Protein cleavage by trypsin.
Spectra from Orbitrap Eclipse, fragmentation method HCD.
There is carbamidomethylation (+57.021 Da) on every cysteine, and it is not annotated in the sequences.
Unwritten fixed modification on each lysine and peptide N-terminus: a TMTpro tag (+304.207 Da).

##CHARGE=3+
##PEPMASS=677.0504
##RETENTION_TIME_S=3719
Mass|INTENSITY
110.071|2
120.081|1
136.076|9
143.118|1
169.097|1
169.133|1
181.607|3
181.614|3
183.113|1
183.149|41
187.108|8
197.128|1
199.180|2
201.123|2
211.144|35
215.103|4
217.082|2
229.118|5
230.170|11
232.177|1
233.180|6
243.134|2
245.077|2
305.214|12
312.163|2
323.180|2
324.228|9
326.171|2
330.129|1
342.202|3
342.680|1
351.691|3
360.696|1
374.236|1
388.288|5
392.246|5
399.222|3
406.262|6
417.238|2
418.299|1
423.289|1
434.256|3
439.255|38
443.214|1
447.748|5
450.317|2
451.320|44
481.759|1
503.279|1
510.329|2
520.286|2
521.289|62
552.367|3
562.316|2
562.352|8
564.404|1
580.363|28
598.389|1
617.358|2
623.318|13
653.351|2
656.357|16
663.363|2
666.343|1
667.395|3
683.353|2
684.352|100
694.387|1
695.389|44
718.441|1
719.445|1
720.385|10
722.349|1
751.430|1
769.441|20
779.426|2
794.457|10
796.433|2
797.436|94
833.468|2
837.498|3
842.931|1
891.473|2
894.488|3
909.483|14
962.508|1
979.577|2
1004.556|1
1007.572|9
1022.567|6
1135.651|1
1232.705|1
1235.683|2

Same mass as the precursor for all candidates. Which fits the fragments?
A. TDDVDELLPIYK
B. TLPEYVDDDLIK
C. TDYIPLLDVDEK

Answer: C

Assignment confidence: very strong, 99%
Explained peaks:
Imm-Y 136.076
int(IP-CO) 183.149
int(DV-CO) 187.108
int(LD-CO) 201.123
int(IP) 211.144
int(DV) 215.103
int(DE-CO) 217.082
int(LD) 229.118
int(DE) 245.077
whole tag 305.214
int(IPL) 324.228
int(DVD) 330.129
int(LLD) 342.202
b(1) 406.262
int(PLLD) 439.255
int(LDVD) 443.214
y(1) 451.320
b(2)-H2O 503.279
b(2) 521.289
y(2)-H2O 562.352
y(2) 580.363
int(PLLDVD) 653.351
a(3) 656.357
b(3)-H2O 666.343
b(3) 684.352
y(3) 695.389
a(4) 769.441
b(4)-H2O 779.426
y(4) 794.457
b(4) 797.436
y(5)-H2O 891.473
b(5) 894.488
y(5) 909.483
a(6) 979.577
y(6)-H2O 1004.556
b(6) 1007.572
y(6) 1022.567
y(7) 1135.651
y(8) 1232.705
b(8) 1235.683